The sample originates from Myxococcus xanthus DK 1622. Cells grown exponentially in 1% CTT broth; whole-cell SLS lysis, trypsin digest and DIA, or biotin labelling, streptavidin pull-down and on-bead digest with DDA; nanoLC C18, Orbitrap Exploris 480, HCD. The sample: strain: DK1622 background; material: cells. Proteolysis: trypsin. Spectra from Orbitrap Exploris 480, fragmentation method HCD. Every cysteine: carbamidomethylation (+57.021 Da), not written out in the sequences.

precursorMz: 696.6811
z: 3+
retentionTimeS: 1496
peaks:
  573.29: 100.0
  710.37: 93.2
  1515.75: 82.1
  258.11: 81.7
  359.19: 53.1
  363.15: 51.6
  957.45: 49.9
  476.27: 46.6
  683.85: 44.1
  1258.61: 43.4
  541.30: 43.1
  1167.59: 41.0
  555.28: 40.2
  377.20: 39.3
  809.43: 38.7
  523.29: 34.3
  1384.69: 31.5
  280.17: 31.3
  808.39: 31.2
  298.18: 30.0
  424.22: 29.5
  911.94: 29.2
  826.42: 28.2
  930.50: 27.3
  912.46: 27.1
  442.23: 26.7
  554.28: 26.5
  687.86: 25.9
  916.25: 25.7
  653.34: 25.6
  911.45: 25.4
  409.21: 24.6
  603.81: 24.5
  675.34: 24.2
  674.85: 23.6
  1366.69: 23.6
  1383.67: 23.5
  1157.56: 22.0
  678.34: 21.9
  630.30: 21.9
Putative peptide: GTVTTVPNREDLTMPISEQ [0.60]
Assignments:
| m/z | ion |
|---|---|
| 258.11 | y2-18 |
| 280.17 | internal TVP-18 |
| 298.18 | internal TVP |
| 359.19 | b4 |
| 363.15 | y3 |
| 442.23 | b5-18 |
| 541.30 | b6-18 |
| 555.28 | y5-18 |
| 573.29 | y5 |
| 683.85 | b13-18^2 |
| 1366.69 | b13-18 |
| 1515.75 | b14 |